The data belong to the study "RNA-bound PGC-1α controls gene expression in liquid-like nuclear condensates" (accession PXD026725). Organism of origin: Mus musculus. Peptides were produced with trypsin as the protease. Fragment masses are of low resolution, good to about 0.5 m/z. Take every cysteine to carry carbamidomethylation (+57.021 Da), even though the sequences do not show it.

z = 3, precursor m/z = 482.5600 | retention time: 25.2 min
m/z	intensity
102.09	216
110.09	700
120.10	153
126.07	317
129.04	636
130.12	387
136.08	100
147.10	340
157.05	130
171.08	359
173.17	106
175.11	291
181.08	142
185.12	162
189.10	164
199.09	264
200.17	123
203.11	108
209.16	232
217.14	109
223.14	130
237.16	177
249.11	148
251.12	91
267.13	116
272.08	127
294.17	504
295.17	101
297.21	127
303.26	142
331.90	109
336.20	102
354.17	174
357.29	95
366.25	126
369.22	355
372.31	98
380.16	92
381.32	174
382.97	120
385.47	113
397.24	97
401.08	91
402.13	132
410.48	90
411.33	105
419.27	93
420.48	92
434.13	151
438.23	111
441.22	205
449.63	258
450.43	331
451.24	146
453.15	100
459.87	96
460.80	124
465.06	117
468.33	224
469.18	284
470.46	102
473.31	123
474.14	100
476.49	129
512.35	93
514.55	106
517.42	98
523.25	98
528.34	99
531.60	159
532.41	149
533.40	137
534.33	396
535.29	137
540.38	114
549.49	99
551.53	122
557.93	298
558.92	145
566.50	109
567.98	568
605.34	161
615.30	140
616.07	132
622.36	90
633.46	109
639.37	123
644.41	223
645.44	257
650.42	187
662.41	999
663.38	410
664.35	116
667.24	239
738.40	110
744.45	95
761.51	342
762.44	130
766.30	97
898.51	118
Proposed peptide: ESDSEHVPRDFK
Estimated probability: 0.99
Modified residues: none
Molecular formula: C61H92N18O23
Theoretical neutral mass: 1444.6583 Da
Intensity explained: 33%
Protein: Kinectin (Ktn1, Q61595)
Position in protein: 74-85
Taxon: Mus musculus
Neutral mass: 1444.658 Da
Order not fixed by the main ion series: E1-S2, P8-D10
What each peak is:
mz,ion
102.09,a1
110.09,immonium H
120.10,immonium F
129.04,y1-H2O
147.10,y1
189.10,a2
217.14,b2
294.17,y2
381.32,y6++
419.27,b4
514.55,y8++
557.93,y9++
567.98,b10-H2O++
615.30,y10++
662.41,y5
663.38,y5 isotope
761.51,y6
762.44,y6 isotope
898.51,y7